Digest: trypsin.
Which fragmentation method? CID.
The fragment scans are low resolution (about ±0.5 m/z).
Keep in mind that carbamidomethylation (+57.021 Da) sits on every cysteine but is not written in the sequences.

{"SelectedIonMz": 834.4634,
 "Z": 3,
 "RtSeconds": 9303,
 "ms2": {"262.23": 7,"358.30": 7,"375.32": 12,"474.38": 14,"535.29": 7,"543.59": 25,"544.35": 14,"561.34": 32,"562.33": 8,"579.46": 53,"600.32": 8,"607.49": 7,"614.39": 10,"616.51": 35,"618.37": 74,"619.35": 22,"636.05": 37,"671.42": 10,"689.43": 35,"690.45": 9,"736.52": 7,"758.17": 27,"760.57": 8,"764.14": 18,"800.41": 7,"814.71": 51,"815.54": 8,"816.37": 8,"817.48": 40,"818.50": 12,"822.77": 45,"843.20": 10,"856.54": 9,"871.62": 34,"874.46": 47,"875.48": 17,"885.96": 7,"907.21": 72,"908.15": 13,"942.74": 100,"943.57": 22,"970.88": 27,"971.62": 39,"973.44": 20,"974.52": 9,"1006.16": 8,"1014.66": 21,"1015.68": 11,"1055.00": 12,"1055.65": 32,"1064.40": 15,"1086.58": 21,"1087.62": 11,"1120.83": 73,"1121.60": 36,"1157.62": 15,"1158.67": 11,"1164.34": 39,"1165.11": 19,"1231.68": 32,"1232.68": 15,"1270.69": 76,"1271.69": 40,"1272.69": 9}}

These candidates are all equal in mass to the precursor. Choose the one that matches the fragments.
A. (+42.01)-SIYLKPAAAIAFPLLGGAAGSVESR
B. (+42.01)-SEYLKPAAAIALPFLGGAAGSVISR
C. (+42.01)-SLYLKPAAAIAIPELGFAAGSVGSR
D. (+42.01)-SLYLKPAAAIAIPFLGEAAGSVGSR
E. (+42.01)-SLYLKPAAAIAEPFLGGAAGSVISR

(+42.01)-SEYLKPAAAIALPFLGGAAGSVISR (B). Matching b and y ions: 7 for A, 31 for B, 7 for C, 6 for D and 25 for E.

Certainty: 0.99
Ions assigned:
y2 262.23
y3 375.32
y4 474.38
y5 561.34
y6 618.37
y7 689.43
y9 817.48
y10 874.46
y13 1231.68
y13++ 616.51
b4 535.29
b9 973.44
b10 1086.58
b11 1157.62
b11++ 579.46
b12 1270.69
b12++ 636.05
b14++ 758.17
b15++ 814.71
b16++ 843.20
b18++ 907.21
b19++ 942.74
b20++ 970.88
b21++ 1014.66
b22++ 1064.40
b23++ 1120.83
b24++ 1164.34
y3-NH3 358.30
y6-H2O 600.32
y7-H2O 671.42
y10-H2O 856.54
y13-H2O++ 607.49
y19++ or b17++ 871.62
y5 isotope 562.33
y6 isotope 619.35
y7 isotope 690.45
y9 isotope 818.50
y10 isotope 875.48
b9 isotope 974.52
b10 isotope 1087.62
b11 isotope 1158.67
y13 isotope 1232.68
b12 isotope 1271.69